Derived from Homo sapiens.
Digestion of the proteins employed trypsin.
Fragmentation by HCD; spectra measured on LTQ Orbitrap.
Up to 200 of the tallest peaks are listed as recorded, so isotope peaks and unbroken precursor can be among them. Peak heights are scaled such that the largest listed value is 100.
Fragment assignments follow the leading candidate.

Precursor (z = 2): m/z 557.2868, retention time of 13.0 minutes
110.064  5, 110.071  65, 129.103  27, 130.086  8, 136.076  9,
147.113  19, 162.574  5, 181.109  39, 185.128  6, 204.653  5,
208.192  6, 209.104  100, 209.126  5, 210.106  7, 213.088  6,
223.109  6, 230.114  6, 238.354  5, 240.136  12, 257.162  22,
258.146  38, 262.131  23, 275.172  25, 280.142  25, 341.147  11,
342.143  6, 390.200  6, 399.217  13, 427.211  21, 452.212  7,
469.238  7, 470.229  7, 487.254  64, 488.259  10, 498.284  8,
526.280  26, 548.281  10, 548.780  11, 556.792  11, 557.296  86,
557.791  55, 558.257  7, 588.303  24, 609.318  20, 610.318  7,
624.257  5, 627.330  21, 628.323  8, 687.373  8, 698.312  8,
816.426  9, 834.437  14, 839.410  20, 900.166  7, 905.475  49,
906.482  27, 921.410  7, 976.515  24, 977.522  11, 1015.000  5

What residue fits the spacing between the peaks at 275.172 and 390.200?
The gap equals 115.028 and corresponds to aspartate (D), which has a residue mass of 115.027.

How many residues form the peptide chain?
10 residues in total.

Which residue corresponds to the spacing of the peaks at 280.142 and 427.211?
The gap amounts to 147.069; the matching residue is phenylalanine (F) at residue mass 147.068.

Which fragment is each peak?
147.11 = y1 +K, 275.17 = y2 +Q, 390.20 = y3 +D, 487.25 = y4 +P, 588.30 = y5 +T, 687.37 = y6 +V, 834.44 = y7 +F, 905.48 = y8 +A, 976.52 = y9 +A, 209.10 = b2 +HA, 280.14 = b3 +A, 427.21 = b4 +F, 526.28 = b5 +V, 627.33 = b6 +T, 839.41 = b8 +PD, 129.10 = y1-H2O, 130.09 = y1-NH3, 257.16 = y2-H2O, 258.15 = y2-NH3, 469.24 = y4-H2O, 470.23 = y4-NH3, 816.43 = y7-H2O, 262.13 = b3-H2O, 609.32 = b6-H2O, 181.11 = a2, 399.22 = a4, 498.28 = a5, 548.28 = prec-H2O++, 548.78 = prec-NH3++, 213.09 = PD internal, 341.15 = PDQ internal, 110.07 = H immonium, 210.11 = b2 13C, 488.26 = y4 13C, 610.32 = b6-H2O 13C, 906.48 = y8 13C, 977.52 = y9 13C

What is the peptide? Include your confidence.
HAAFVTPDQK (0.99)

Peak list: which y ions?
y1, y2, y3, y4, y5, y6, y7, y8 and y9.

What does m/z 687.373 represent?
That peak, m/z 687.373, is y6: the last 6 residues (VTPDQK), charge 1+.

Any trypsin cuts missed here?
Count: 0.

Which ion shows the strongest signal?
Peak at m/z 209.104, assigned b2: the first 2 residues (HA), charge 1+.